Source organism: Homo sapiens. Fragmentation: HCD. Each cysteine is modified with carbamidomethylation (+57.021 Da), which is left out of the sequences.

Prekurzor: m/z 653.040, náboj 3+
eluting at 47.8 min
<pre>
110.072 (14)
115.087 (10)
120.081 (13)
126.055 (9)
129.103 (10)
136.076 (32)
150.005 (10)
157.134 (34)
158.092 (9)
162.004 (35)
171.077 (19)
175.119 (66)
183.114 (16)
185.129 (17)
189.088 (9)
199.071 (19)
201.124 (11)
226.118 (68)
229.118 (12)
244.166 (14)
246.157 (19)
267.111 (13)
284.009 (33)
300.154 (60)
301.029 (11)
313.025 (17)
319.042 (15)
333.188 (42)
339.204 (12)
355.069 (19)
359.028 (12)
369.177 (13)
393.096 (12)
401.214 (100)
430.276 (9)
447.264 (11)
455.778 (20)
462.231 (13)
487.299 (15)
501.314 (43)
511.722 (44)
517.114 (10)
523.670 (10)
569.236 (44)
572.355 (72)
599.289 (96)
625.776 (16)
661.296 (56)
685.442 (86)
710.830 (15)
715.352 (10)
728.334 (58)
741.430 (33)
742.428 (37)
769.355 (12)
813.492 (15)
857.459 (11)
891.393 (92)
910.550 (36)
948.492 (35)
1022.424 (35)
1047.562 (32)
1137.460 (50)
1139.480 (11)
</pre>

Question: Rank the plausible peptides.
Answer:
  LGQLQHEAAVPQLAAALAR (confidence 99%)

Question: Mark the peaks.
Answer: 110.072 is immonium H | 158.092 is y1-NH3 | 175.119 is y1 | 246.157 is y2 | 339.204 is int PQL | 430.276 is y4 | 447.264 is y9-NH3²⁺ | 455.778 is y9²⁺ | 501.314 is y5 | 572.355 is y6 | 685.442 is y7 | 813.492 is y8 | 910.550 is y9 | 948.492 is b9 | 1047.562 is b10

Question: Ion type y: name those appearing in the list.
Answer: y1, y2, y4, y5, y6, y7, y8 and y9.